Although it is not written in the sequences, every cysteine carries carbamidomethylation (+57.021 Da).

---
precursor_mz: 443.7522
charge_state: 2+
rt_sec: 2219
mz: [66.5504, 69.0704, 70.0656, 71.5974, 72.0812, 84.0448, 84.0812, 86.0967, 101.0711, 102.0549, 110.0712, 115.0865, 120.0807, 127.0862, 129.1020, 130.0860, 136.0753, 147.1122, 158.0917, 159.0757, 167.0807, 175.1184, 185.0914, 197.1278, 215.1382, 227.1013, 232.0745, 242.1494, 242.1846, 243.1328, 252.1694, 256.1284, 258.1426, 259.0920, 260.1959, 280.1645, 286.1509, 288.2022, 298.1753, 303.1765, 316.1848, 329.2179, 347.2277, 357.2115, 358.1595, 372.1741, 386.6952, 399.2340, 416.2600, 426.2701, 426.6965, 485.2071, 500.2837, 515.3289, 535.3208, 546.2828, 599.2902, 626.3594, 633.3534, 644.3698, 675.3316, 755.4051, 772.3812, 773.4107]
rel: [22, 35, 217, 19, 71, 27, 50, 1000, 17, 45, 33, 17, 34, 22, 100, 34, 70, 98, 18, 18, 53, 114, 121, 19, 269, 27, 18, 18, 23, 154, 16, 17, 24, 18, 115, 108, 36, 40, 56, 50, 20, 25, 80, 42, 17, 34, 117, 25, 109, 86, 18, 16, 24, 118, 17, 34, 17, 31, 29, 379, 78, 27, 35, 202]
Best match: IEEVIQR, 60%; or IEEVLQR, 35%
Neutral mass: 885.490 Da
Peak assignments (first sequence):
m/z 72.08: imm. V
m/z 84.04: imm. E-H2O
m/z 86.10: imm. L/I
m/z 101.07: imm. Q
m/z 102.05: imm. E
m/z 158.09: y1-NH3
m/z 175.12: y1
m/z 215.14: a2
m/z 242.15: IQ internal
m/z 243.13: b2
m/z 259.09: EE internal
m/z 286.15: y2-NH3
m/z 303.18: y2
m/z 358.16: EEV internal
m/z 372.17: b3
m/z 399.23: y3-NH3
m/z 416.26: y3
m/z 515.33: y4
m/z 626.36: y5-H2O
m/z 644.37: y5
m/z 755.41: y6-H2O
m/z 773.41: y6

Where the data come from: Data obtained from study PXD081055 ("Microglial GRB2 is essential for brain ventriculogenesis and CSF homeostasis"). The sample is from Mus musculus. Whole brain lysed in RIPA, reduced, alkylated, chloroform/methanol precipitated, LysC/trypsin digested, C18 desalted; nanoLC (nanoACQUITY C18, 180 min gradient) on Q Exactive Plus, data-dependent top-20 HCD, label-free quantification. Sample conditions: material: whole brain; genotype: wild type (Grb2 fl/fl control). The protease used was trypsin. The instrument was Q Exactive Plus, and the fragmentation method was HCD.